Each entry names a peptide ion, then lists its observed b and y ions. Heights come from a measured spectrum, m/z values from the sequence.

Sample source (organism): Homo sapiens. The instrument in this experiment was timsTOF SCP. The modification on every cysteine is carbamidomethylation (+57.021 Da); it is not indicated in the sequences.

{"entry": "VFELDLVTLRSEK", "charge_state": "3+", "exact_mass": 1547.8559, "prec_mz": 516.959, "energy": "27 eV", "mzs": [363.187, 473.290, 530.803, 587.346, 651.867, 717.382, 725.401, 733.420, 832.489, 945.573], "intensities": [68, 939, 999, 500, 659, 825, 454, 749, 409, 416], "annotation": ["y3", "y8^2", "y9^2", "y10^2", "y11^2", "b6", "y12^2", "y6", "y7", "y8"]}

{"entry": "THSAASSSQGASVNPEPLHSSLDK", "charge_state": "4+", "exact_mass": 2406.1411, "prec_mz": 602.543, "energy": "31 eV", "mzs": [239.114, 397.183, 448.745, 457.702, 462.256, 468.220, 493.220, 513.267, 549.288, 555.252, 561.793, 586.271, 618.815, 642.284, 643.292, 668.349, 686.347, 729.316, 756.340, 775.894, 896.484, 973.454, 1122.579], "intensities": [493, 618, 793, 799, 75, 468, 880, 237, 493, 562, 575, 999, 843, 450, 556, 537, 356, 262, 325, 662, 337, 593, 387], "annotation": ["b2", "b4", "y8^2", "b10^2", "y4", "b5", "b11^2", "y9^2", "y5", "b6", "y10^2", "b13^2", "y11^2", "b7", "b14^2", "y12^2", "y6", "b8", "b16^2", "y15^2", "y8", "b20^2", "y10"]}

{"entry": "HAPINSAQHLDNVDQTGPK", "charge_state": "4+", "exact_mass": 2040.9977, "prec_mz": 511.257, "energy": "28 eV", "mzs": [209.103, 244.166, 301.187, 310.661, 402.235, 419.240, 478.738, 530.293, 533.283, 535.281, 543.775, 592.794, 612.304, 620.315, 645.320, 649.815, 676.334, 691.352, 699.350, 711.852, 744.389, 755.368, 756.863, 812.390, 819.411, 858.432, 956.470, 973.458, 1086.543], "intensities": [289, 455, 999, 496, 318, 833, 363, 492, 178, 488, 74, 340, 370, 226, 492, 474, 407, 318, 263, 462, 318, 244, 470, 340, 237, 296, 240, 189, 278], "annotation": ["b2", "y2", "y3", "b6^2", "y4", "b4", "b9^2", "y5", "b5", "b10^2", "y10^2", "b11^2", "y11^2", "b6", "y6", "b12^2", "y12^2", "b7", "b13^2", "y13^2", "y7", "y14^2", "b14^2", "y15^2", "b8", "y8", "b9", "y9", "y10"]}